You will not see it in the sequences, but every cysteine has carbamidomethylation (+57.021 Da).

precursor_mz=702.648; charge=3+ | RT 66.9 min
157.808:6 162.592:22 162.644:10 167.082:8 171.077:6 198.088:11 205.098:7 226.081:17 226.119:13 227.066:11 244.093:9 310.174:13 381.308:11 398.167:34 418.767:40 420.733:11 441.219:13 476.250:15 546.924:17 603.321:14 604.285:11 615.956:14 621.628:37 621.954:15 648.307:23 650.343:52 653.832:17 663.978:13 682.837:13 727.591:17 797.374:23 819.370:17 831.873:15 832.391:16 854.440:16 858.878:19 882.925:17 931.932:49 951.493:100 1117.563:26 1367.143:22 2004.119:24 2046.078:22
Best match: QDPQGDIHPS(ph)PPGQYVYK
Certainty: 0.90
Modifications: phosphorylation on S10
Formula: C91H133N24O32P
Backbone bonds with an ion: 5 of 17
Protein: Microtubule-associated protein (LOC113116631, A0A6P6R6I7)
Observed mass: 2104.922 Da
Fragment matches: [(226.08, "b2-H2O"), (227.07, "b2-NH3"), (244.09, "b2"), (310.17, "y2"), (398.17, "int. DPQG"), (476.25, "y8^2+"), (648.31, "int. PQGDIH"), (819.37, "y14^2+"), (854.44, "y7"), (931.93, "y16^2+"), (951.49, "y8"), (1117.56, "y10-H3PO4")]

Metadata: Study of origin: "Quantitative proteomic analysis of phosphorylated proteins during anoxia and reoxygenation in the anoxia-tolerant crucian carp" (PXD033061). Species: Carassius carassius. Sample conditions: material: brain; extract: phosphopeptides (TiO2 enrichment). Cleavage enzyme: trypsin. The instrument was Q Exactive.